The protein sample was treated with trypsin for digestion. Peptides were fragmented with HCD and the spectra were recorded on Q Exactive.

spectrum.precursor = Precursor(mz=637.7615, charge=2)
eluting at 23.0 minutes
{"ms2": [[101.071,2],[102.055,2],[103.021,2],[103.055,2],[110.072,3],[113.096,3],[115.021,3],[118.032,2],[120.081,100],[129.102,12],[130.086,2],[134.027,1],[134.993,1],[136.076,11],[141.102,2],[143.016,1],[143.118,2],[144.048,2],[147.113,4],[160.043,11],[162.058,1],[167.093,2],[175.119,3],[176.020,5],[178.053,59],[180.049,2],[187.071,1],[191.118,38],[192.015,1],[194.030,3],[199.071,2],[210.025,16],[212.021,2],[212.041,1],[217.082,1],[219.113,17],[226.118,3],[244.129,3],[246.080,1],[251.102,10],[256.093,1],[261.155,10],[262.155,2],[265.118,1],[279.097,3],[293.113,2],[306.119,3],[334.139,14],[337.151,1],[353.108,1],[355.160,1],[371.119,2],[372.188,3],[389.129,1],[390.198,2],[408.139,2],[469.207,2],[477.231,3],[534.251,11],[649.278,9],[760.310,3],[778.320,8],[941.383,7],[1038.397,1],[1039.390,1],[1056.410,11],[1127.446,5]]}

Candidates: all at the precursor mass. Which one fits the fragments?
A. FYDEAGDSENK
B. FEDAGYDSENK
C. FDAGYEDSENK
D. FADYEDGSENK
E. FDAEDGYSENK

It is D, FADYEDGSENK. The b and y ion matches total 6 for A, 5 for B, 7 for C, 12 for D and 7 for E.

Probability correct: 99%
Explained peaks: 120.081 is Imm-F, 191.118 is a2, 219.113 is b2, 334.139 is b3, 129.102 is y1-H2O, 1056.410 is y9, 534.251 is y5, 136.076 is Imm-Y, 261.155 is y2, 251.102 is int. DY-CO, 649.278 is y6, 778.320 is y7, 941.383 is y8, 1127.446 is y10, 147.113 is y1, 244.129 is y2-NH3, 760.310 is y7-H2O, 279.097 is int. DY, 372.188 is y3-H2O, 477.231 is y4, 293.113 is int. YE, 390.198 is y3, 130.086 is y1-NH3, 408.139 is int. DYE, 199.071 is int. SE-H2O, 102.055 is Imm-E, 389.129 is int. EDGS, 1039.390 is y9-NH3, 1038.397 is y9-H2O, 187.071 is int. AD, 217.082 is int. SE, 265.118 is int. YE-CO